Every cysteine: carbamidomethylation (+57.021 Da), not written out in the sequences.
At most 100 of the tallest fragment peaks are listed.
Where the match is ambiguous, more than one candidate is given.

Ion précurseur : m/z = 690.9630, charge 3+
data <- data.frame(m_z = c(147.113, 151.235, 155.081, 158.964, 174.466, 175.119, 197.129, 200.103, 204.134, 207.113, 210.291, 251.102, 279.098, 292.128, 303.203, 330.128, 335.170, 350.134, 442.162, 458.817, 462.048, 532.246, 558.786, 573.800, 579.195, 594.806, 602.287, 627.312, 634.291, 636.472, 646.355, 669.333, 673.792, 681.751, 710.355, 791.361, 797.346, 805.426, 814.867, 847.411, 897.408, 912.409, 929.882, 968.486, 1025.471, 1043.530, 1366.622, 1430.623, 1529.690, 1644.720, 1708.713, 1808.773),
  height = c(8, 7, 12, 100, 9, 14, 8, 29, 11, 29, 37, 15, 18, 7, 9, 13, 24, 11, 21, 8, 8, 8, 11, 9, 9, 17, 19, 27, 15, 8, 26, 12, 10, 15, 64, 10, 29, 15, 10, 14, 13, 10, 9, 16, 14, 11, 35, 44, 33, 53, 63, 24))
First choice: AGAYDYYCM(+15.99)LHPYM(+15.99)VGK (prob. 99%)
Modifications: oxidation on M9 and oxidation on M14
Molecular formula: C93H131N21O27S3
Theoretical neutral mass: 2069.8685 Da
Explained intensity: 48%
Bond coverage: 10 of 16
Measured neutral mass: 2069.867 Da
Order not shown by the fragments: A1-A3, C8-L10, P12-M14
Interpreted peaks: y1 (147.113); b3 (200.103); y2 (204.134); int(GAY) (292.128); y3 (303.203); int(AYD) (350.134); int(YDY) (442.162); y10-CH4SO^2 (602.287); y10^2 (634.291); y6-CH4SO (646.355); y6 (710.355); y12^2 (797.346); y7 (847.411); y9-CH4SO (1043.530); y11-CH4SO (1366.622); y11 (1430.623); y12-CH4SO (1529.690); y13-CH4SO (1644.720); y13 (1708.713)

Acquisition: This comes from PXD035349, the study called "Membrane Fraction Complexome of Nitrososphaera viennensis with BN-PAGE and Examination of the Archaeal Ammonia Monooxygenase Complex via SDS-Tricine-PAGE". This sample is of Nitrososphaera viennensis EN76 origin. The study characterises the membrane protein complexes of the ammonia-oxidizing archaeon Nitrososphaera viennensis to determine the subunit composition of the ammonia monooxygenase (AMO) complex. Membrane proteins from bioreactor-grown cells were separated by blue native PAGE, and gel bands were analysed by proteomics. The main AMO band was further resolved by SDS-Tricine-PAGE, and an AmoC band was digested with trypsin, chymotrypsin or GluC to distinguish AmoC homologs. Experimental condition: strain: EN76; material: membrane fraction; medium: freshwater medium with ammonium chloride and pyruvate; setting: continuous bioreactor culture; extract: n-dodecyl-beta-D-maltoside solubilised membrane proteins, gel bands. Digestion: trypsin. Acquisition was done on Q Exactive HF. The software merged each recognised isotope cluster into one peak at charge 1.